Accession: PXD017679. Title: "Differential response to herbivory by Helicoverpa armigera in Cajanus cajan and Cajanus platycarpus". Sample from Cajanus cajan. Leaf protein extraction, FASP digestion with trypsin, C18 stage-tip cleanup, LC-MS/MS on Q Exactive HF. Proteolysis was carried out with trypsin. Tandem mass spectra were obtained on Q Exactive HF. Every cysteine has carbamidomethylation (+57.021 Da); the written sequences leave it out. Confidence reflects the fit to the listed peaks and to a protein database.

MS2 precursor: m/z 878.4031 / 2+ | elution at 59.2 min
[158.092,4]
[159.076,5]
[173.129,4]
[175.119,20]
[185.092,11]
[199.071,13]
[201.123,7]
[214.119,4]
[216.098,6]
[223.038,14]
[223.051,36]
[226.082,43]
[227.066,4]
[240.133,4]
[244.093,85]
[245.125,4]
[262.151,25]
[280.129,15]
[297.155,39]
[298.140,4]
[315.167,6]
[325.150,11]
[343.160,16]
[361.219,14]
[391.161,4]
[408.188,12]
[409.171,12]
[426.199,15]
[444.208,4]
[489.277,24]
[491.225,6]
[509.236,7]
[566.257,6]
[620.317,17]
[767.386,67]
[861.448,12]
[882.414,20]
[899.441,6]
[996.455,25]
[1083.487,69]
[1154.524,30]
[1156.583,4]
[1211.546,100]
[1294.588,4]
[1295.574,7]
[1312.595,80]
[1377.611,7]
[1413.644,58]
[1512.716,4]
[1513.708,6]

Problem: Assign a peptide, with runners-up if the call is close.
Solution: ENVTTGASNDFMQVSR
Conf.: 0.99

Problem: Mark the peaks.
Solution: [(175.119, "y1 +R"), (262.151, "y2 +S"), (361.219, "y3 +V"), (489.277, "y4 +Q"), (620.317, "y5 +M"), (767.386, "y6 +F"), (882.414, "y7 +D"), (996.455, "y8 +N"), (1083.487, "y9 +S"), (1154.524, "y10 +A"), (1211.546, "y11 +G"), (1312.595, "y12 +T"), (1413.644, "y13 +T"), (1512.716, "y14 +V"), (244.093, "b2 +EN"), (343.160, "b3 +V"), (444.208, "b4 +T"), (158.092, "y1-NH3"), (245.125, "y2-NH3"), (1294.588, "y12-H2O"), (1295.574, "y12-NH3"), (226.082, "b2-H2O"), (227.066, "b2-NH3"), (325.150, "b3-H2O"), (426.199, "b4-H2O"), (216.098, "a2"), (315.167, "a3"), (159.076, "int(TG)"), (173.129, "int(VT-CO)"), (201.123, "int(VT)"), (214.119, "int(NV)"), (1513.708, "y14 13C")]

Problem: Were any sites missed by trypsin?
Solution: No missed sites.

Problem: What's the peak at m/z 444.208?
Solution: m/z 444.208 is b4: the first 4 residues (ENVT), charge 1+.

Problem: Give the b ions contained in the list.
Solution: b2, b3 and b4.

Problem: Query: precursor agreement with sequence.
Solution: The expected m/z is 878.4020, making the error +1.3 ppm.